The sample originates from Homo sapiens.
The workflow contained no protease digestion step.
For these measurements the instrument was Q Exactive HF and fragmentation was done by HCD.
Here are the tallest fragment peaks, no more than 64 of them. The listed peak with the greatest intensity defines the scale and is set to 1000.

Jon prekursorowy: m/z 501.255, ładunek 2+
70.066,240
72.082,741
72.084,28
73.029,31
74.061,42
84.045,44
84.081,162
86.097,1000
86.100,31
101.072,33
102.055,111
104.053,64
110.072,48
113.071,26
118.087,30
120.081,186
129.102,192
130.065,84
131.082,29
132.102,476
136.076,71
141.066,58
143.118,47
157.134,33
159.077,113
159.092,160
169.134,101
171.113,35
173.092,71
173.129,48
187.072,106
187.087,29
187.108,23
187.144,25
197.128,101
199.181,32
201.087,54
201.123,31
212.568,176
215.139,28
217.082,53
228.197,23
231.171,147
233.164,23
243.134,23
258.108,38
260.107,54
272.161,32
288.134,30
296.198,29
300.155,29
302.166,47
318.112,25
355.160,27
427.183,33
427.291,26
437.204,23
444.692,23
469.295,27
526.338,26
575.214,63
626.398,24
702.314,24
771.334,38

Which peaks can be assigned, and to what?
86.097 immonium L/I, 72.082 immonium V, 132.102 y1, 70.066 immonium P, 231.171 y2, 159.077 a2, 102.055 immonium E, 187.072 b2, 197.128 int PV, 169.134 int PV-CO, 104.053 immonium M, 575.214 b5, 260.107 int MQ, 84.045 immonium E-H2O, 258.108 int QE, 771.334 b7, 101.072 immonium Q, 296.198 int PVV, 355.160 int QEP, 427.291 y4, 318.112 b3

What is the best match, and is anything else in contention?
GEMQEPVVL
Chance of being right: 98%

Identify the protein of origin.
Exostosin-like 3 (EXTL3, O43909), residues 243 to 251.